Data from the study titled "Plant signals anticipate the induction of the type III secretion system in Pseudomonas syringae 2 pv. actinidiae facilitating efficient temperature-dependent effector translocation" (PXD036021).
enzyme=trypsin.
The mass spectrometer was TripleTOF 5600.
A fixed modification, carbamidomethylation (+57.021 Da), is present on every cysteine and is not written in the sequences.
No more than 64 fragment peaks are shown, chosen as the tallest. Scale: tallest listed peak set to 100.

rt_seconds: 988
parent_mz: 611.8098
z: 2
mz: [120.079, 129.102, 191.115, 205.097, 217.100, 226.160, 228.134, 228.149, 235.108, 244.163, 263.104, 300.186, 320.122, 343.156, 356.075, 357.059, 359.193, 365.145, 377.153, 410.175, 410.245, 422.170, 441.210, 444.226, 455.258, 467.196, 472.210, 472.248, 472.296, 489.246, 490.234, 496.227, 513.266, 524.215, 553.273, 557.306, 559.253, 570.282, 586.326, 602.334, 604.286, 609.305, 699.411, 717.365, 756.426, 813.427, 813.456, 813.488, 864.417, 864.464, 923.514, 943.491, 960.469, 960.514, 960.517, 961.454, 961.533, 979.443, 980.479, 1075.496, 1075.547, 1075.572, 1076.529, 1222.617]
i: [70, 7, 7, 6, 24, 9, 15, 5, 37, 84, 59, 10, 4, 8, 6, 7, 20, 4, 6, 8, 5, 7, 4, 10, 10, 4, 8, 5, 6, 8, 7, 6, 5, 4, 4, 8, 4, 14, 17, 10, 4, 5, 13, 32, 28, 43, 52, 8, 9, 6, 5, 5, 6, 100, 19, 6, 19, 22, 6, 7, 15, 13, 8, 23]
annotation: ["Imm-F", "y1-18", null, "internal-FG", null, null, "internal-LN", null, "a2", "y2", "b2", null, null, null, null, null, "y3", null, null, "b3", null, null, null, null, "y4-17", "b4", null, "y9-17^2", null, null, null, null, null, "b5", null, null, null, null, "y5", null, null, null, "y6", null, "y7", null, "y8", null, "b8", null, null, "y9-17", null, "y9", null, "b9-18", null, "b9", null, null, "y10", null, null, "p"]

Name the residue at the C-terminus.
Lysine, symbol K.

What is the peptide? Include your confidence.
FDFGGLNIDPK (secure)

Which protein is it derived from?
Glucans biosynthesis protein G (opgG, A0AAW4DZ91), residues 128 to 138.

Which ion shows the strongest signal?
m/z 960.514: y9, the last 9 residues (FGGLNIDPK), charge 1+.

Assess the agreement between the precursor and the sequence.
+1.7 ppm, based on a calculated m/z of 611.8088.

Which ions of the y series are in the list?
y2, y3, y5, y6, y7, y8, y9 and y10.